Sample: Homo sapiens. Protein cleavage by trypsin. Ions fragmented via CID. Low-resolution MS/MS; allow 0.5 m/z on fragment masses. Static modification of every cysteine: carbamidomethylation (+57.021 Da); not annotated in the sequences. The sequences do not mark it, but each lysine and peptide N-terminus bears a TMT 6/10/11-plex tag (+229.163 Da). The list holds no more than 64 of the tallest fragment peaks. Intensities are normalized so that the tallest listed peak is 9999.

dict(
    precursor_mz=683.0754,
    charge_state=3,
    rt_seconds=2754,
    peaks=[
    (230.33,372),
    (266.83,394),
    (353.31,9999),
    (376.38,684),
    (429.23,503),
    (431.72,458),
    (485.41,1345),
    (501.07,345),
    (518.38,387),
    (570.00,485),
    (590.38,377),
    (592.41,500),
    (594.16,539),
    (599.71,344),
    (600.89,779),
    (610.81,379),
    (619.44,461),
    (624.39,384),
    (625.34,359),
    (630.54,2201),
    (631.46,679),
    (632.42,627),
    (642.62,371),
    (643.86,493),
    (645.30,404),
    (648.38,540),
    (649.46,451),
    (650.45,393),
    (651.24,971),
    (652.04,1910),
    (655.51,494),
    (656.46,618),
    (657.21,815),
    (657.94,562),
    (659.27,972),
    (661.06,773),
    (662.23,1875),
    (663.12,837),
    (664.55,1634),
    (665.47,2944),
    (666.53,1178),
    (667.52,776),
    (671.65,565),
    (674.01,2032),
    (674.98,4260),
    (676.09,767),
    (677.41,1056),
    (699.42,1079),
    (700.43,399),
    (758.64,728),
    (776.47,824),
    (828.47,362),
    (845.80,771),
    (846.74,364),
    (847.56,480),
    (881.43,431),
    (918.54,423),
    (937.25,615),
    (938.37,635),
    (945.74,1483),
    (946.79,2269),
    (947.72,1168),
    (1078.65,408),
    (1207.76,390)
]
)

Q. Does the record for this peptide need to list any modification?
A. No, there is none to report.

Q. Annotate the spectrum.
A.
- 674.98: y7(2+)
- 699.42: b4
- 677.41: precursor-18(3+)
- 845.80: y10(2+)
- 758.64: b9(2+)
- 376.38: y1
- 643.86: b7(2+)
- 431.72: y5(2+)
- 700.43: b4 isotope

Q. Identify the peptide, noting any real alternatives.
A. QLIDKETNDRK, probability 98%

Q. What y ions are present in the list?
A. y1, y5, y7 and y10.

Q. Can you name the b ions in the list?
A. b4, b7 and b9.

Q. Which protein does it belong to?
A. Desmoplakin (DSP, P15924), residues 1488 to 1498.